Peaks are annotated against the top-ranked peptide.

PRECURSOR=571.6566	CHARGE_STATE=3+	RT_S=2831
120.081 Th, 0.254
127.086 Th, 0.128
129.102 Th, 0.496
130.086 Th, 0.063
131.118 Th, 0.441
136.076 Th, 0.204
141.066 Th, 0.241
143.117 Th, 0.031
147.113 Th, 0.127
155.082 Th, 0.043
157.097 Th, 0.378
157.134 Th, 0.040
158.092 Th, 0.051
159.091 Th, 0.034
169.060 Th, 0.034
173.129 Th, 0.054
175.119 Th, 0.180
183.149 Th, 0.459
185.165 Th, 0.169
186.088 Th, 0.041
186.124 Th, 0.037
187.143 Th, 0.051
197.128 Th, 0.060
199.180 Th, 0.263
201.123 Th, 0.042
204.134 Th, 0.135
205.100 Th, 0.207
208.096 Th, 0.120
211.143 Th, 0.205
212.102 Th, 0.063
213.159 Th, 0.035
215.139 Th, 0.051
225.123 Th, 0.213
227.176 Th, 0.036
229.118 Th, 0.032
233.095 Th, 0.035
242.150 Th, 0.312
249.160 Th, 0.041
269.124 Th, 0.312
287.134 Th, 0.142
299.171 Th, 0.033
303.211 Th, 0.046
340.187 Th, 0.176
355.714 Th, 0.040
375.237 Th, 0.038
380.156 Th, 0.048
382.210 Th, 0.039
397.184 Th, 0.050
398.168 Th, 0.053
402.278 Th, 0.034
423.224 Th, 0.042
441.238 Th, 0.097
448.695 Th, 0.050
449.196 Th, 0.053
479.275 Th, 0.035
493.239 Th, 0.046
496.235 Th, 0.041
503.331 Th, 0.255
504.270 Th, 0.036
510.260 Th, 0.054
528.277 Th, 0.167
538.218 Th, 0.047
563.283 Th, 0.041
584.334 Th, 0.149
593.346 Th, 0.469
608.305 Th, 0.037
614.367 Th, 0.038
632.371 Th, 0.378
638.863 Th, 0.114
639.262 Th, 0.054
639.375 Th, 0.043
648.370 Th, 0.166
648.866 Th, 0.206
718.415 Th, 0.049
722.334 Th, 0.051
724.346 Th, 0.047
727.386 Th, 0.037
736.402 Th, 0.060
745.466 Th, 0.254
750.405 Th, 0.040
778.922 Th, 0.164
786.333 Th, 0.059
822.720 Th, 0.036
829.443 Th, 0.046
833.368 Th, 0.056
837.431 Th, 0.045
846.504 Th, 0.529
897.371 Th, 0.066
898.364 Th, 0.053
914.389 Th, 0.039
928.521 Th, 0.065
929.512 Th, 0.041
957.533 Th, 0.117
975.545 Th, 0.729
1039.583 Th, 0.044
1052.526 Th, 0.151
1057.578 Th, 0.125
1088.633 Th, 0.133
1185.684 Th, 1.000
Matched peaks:
| m/z | ion |
|---|---|
| 147.113 | y1 |
| 303.211 | y2 |
| 402.278 | y3 |
| 503.331 | y4 |
| 632.371 | y5 |
| 846.504 | y7 |
| 975.545 | y8 |
| 1088.633 | y9 |
| 1185.684 | y10 |
| 593.346 | y10^2+ |
| 736.402 | y13^2+ |
| 242.150 | b2 |
| 299.171 | b3 |
| 528.277 | b5 |
| 129.102 | y1-H2O |
| 130.086 | y1-NH3 |
| 614.367 | y5-H2O |
| 957.533 | y8-H2O |
| 479.275 | y8-H2O^2+ |
| 584.334 | y10-H2O^2+ |
| 648.370 | y11-H2O^2+ |
| 648.866 | y11-NH3^2+ |
| 225.123 | b2-NH3 |
| 382.210 | b4-H2O |
| 608.305 | b6-NH3 |
| 158.092 | QG-CO internal |
| 173.129 | TV-CO internal |
| 183.149 | PI-CO internal |
| 186.088 | QG internal |
| 187.143 | TL-CO internal |
| 197.128 | TL-H2O internal |
| 201.123 | TV internal |
| 211.143 | PI internal |
| 215.139 | TL internal |
| 269.124 | QGT-H2O internal |
| 287.134 | QGT internal |
| 340.187 | PIE internal |
Sequence: LQGTQPIETLETVRK
Match probability: 99%
Runners-up: none
Chemical formula: C74H129N21O25
Explained intensity: 57%
Cleavages seen: 11 of 14
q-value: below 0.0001
Precursor neutral mass: 1711.948 Da

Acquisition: The sample material stems from Dreissena polymorpha. Proteins were subjected to digestion with trypsin. The mass spectrometer used for acquisition was Q Exactive.